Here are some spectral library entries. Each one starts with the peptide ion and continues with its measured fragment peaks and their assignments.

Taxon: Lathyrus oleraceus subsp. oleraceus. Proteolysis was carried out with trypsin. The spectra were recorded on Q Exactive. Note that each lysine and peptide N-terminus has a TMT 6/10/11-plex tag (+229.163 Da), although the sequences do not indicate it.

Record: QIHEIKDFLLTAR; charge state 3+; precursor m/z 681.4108
[110.072,14%] [imm. H]
[112.087,3%] [imm. R-NH3]
[115.087,3%]
[116.071,2%]
[120.081,12%] [imm. F]
[136.076,3%]
[156.123,3%]
[158.092,6%] [y1-NH3]
[173.091,3%]
[173.150,7%]
[175.119,25%] [y1]
[186.152,6%]
[188.160,3%]
[230.170,46%] [cleaved tag]
[246.156,3%] [y2]
[247.196,4%]
[248.180,4%]
[251.150,3%]
[253.249,100%]
[255.253,77%]
[257.261,54%]
[259.267,40%]
[267.109,3%]
[290.692,3%]
[309.244,5%]
[315.259,3%]
[330.233,11%] [a1]
[358.228,28%] [b1]
[376.276,8%]
[380.193,4%] [int. IHE]
[443.318,5%] [a2]
[458.281,4%]
[460.287,3%] [y4]
[471.313,16%] [b2]
[528.651,2%]
[571.366,6%]
[580.376,4%] [a3]
[608.371,13%] [b3]
[709.418,4%] [y10-NH3^2]
[715.417,6%] [int. EIKD]
[717.416,2%]
[720.439,23%] [y6]
[737.409,12%] [b4]
[765.390,3%]
[792.473,3%]
[835.468,3%] [y7]
[852.478,3%]
[1151.694,3%]
[1168.672,4%]
[1305.815,3%] [y9]
[1322.784,36%] [b7]
[1362.637,6%]
[1416.807,3%]
[1417.793,6%]
[1434.845,5%] [y10]
[1441.854,13%] [a8]
[1469.853,16%] [b8]
[1554.932,3%]
[1571.914,9%] [y11]
[1731.981,6%]
[1733.980,4%]
[1885.089,10%]
[1887.099,19%]
[2042.210,18%] [parent]
Confidence: 99%

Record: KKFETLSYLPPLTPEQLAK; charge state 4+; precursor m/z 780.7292
[110.071,5%]
[120.081,4%] [imm. F]
[136.076,10%] [imm. Y]
[173.149,3%]
[175.119,2%]
[183.149,6%] [int. LP-CO]
[195.113,3%] [int. PP]
[199.108,12%] [int. TP]
[211.144,5%] [int. LP]
[227.102,12%] [int. PE]
[230.170,38%] [cleaved tag]
[244.129,3%]
[248.181,11%]
[253.248,51%]
[255.255,46%]
[257.261,42%]
[259.267,31%]
[268.165,3%]
[294.181,4%] [int. PLT-H2O]
[308.197,7%] [int. LPP]
[312.192,3%] [int. PLT]
[315.259,5%]
[335.726,3%]
[343.255,5%]
[355.161,18%] [int. PEQ]
[376.275,30%] [y1]
[381.249,2%]
[391.233,6%]
[409.245,9%] [int. PPLT]
[447.313,47%] [y2]
[463.310,2%]
[469.651,2%]
[520.327,3%]
[560.396,22%] [y3]
[610.312,4%]
[639.415,2%]
[647.429,3%]
[671.430,5%] [y4-NH3]
[688.456,13%] [y4]
[729.429,4%]
[746.478,3%]
[817.495,9%] [y5]
[828.516,4%]
[842.516,4%]
[899.058,4%]
[914.550,22%] [y6]
[1219.613,4%]
[1220.798,13%] [b4]
[1321.847,14%] [b5]
[1406.933,8%] [a6]
[1434.932,39%] [b6]
[1477.969,5%]
[1493.957,11%] [a7]
[1503.948,45%] [b7-H2O]
[1521.964,100%] [b7]
[1639.018,11%]
[1642.996,3%]
[1657.028,49%] [a8]
[1667.014,39%] [b8-H2O]
[1685.024,69%] [b8]
[1770.114,10%] [a9]
[1798.107,36%] [b9]
[3107.754,3%]
[3143.487,3%]
Confidence: 99%

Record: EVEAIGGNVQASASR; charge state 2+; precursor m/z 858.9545
[110.072,11%]
[116.071,5%]
[158.092,9%] [y1-NH3]
[159.077,5%] [int. AS]
[173.150,7%]
[175.119,29%] [y1]
[186.153,6%]
[188.160,4%]
[228.135,5%] [int. VQ]
[229.093,5%] [int. GGN]
[229.119,5%] [int. VE]
[230.170,75%] [cleaved tag]
[240.098,5%]
[241.082,5%]
[245.124,7%] [y2-NH3]
[253.249,99%]
[255.254,100%]
[259.268,71%]
[262.151,5%] [y2]
[269.125,5%]
[278.159,4%]
[328.161,8%] [int. GGNV]
[331.218,30%] [a1]
[333.188,5%] [y3]
[345.196,4%]
[359.213,68%] [b1]
[376.276,5%]
[399.200,5%] [int. GNVQ]
[413.207,4%]
[430.287,17%] [a2]
[446.245,5%]
[458.281,17%] [b2]
[491.257,8%] [y5]
[537.291,6%]
[559.330,9%] [a3]
[587.324,56%] [b3]
[620.318,6%]
[623.319,5%]
[630.367,8%] [a4]
[658.361,49%] [b4]
[682.874,4%]
[743.449,5%] [a5]
[771.448,25%] [b5]
[796.443,4%]
[815.400,5%] [y8-NH3]
[828.311,4%]
[828.468,9%] [b6]
[850.451,4%] [parent-NH3^2]
[864.618,5%]
[885.488,7%] [b7]
[889.448,6%] [y9]
[946.473,25%] [y10]
[956.118,8%]
[999.530,21%] [b8]
[1059.559,8%] [y11]
[1130.587,15%] [y12]
[1146.711,5%]
[1259.633,17%] [y13]
[1358.704,31%] [y14]
[1544.770,9%]
[1559.771,6%]
[1560.794,10%]
[1561.790,36%]
[1716.916,50%] [parent]
Confidence: 90%

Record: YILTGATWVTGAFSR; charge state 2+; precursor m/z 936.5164
[110.071,9%]
[112.087,3%] [imm. R-NH3]
[120.081,14%] [imm. F]
[136.076,7%] [imm. Y]
[158.092,4%] [y1-NH3]
[159.076,4%]
[159.091,17%] [imm. W]
[173.150,5%]
[175.119,13%] [y1]
[186.153,7%]
[188.160,5%]
[212.103,4%] [int. TGA-H2O]
[230.114,8%] [int. TGA]
[230.170,100%] [cleaved tag]
[235.118,6%]
[245.124,7%] [y2-NH3]
[248.181,14%]
[253.247,98%]
[255.253,81%]
[257.260,58%]
[259.267,42%]
[262.151,3%] [y2]
[288.134,4%]
[313.151,3%]
[349.242,3%]
[351.312,4%]
[365.238,29%] [a1]
[376.276,8%]
[392.193,5%] [y3-NH3]
[393.233,68%] [b1]
[478.322,9%] [a2]
[499.229,3%]
[506.317,41%] [b2]
[537.276,5%] [y5]
[546.291,3%]
[559.819,3%]
[591.405,3%] [a3]
[619.401,16%] [b3]
[638.326,6%] [y6]
[693.359,6%]
[720.448,9%] [b4]
[737.397,3%] [y7]
[759.462,3%] [b5-H2O]
[777.472,8%] [b5]
[819.497,3%]
[820.514,3%] [a6]
[837.551,3%]
[848.508,14%] [b6]
[864.612,4%]
[931.547,8%] [b7-H2O]
[949.560,17%] [b7]
[1024.510,3%] [y9]
[1025.534,5%]
[1152.583,9%] [y11]
[1176.885,3%]
[1217.654,3%]
[1253.625,14%] [y12]
[1323.680,4%]
[1366.713,16%] [y13]
[1479.807,6%] [y14]
[1643.856,4%]
[1714.899,19%]
[1717.897,19%]
[1744.634,4%]
Confidence: 99%

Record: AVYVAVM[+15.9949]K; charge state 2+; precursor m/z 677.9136
[136.076,3%] [imm. Y]
[171.113,2%]
[173.150,5%]
[186.153,5%]
[188.160,2%]
[230.170,55%] [cleaved tag]
[235.144,3%]
[248.180,2%]
[253.245,100%]
[255.250,76%]
[257.257,40%]
[259.265,26%]
[263.139,5%]
[273.212,23%] [a1]
[292.194,4%]
[301.207,50%] [b1]
[301.243,5%]
[304.197,3%]
[305.194,2%]
[320.226,3%]
[330.270,2%]
[334.175,3%] [int. YVA]
[362.207,2%] [int. VYV]
[372.280,19%] [a2]
[376.275,14%] [y1]
[400.276,48%] [b2]
[402.256,2%]
[405.248,2%]
[433.245,3%] [int. VYVA]
[459.313,26%] [y2-CH4SO]
[515.338,2%]
[523.044,2%]
[523.311,2%] [y2]
[530.352,2%]
[535.343,13%] [a3]
[558.382,13%] [y3-CH4SO]
[563.339,44%] [b3]
[624.888,2%]
[629.419,25%] [y4-CH4SO]
[634.411,11%] [a4]
[637.579,2%]
[646.365,2%]
[662.407,34%] [b4]
[670.402,4%]
[705.442,2%]
[728.486,12%] [y5-CH4SO]
[733.445,35%] [b5]
[792.490,2%] [y5]
[804.517,13%] [a6]
[832.515,14%] [b6]
[864.590,2%]
[878.185,2%]
[891.550,15%] [y6-CH4SO]
[915.552,3%] [b7-CH4SO]
[990.618,8%] [y7-CH4SO]
[1015.977,2%]
[1061.652,3%]
[1133.687,2%]
[1134.703,3%]
[1135.699,15%]
[1147.063,2%]
[1272.568,2%]
[1282.884,2%]
[1290.817,60%]
Confidence: 99%

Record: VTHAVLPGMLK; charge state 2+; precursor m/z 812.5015
[110.071,6%] [imm. H]
[118.480,4%]
[118.817,4%]
[120.027,4%]
[136.743,5%]
[137.329,5%]
[143.634,5%]
[144.203,6%]
[155.632,6%]
[162.845,6%]
[174.291,6%]
[180.976,7%]
[187.108,6%]
[209.103,8%]
[230.170,81%] [cleaved tag]
[248.180,9%]
[253.253,100%]
[255.249,76%]
[257.256,39%]
[259.263,24%]
[264.113,9%]
[273.510,8%]
[279.980,8%]
[294.205,8%]
[296.115,8%]
[300.687,8%]
[301.244,18%] [a1]
[325.131,7%]
[329.238,20%] [b1]
[342.713,8%]
[345.029,9%]
[363.212,9%]
[374.598,10%]
[376.276,16%] [y1]
[378.842,9%]
[430.287,23%] [b2]
[473.329,14%]
[489.756,11%]
[523.027,12%]
[567.345,17%] [b3]
[580.080,13%]
[586.408,15%]
[603.336,13%]
[638.382,47%] [b4]
[653.761,14%]
[722.410,13%]
[737.452,20%] [b5]
[774.475,40%] [y5]
[864.602,23%]
[1122.433,18%]
[1162.805,19%]
[1176.783,20%]
Confidence: 99%